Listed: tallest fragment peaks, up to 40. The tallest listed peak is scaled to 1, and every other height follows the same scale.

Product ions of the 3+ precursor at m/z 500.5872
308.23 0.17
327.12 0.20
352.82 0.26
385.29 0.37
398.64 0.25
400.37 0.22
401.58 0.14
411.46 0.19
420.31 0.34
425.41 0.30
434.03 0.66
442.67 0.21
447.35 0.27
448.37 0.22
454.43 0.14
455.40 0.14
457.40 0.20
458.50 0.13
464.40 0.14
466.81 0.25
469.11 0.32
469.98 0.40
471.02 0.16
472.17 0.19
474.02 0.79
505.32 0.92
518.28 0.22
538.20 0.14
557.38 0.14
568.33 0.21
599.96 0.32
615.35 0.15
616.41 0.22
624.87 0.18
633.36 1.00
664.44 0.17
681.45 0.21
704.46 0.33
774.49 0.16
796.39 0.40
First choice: (+57.02)-GFKGAYDAQGTLSK
Certainty: possible, 40%
Next best: GFK(+57.02)GAYDAQGTLSK - unlikely, 30%
Measured neutral mass: 1498.740 Da
Peak identities, assuming the first: 352.82 y(7)(2+), 398.64 b(7)(2+), 425.41 b(8)-H2O(2+), 434.03 b(8)(2+), 447.35 b(4), 448.37 y(4), 505.32 y(5), 518.28 b(5), 568.33 b(11)-H2O(2+), 615.35 y(6)-H2O, 616.41 y(6)-NH3, 624.87 b(12)-H2O(2+), 633.36 y(6), 681.45 b(6), 704.46 y(7), 796.39 b(7)

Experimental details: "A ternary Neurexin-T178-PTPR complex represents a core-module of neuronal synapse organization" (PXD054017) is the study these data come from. The study's record names Mus musculus and Rattus norvegicus. Conditions of this sample: material: brain membrane fraction; treatment: affinity purification with anti-RTN4R; method: Orbitrap Elite, CID top10. enzyme=trypsin. Low-resolution MS/MS; allow 0.5 m/z on fragment masses.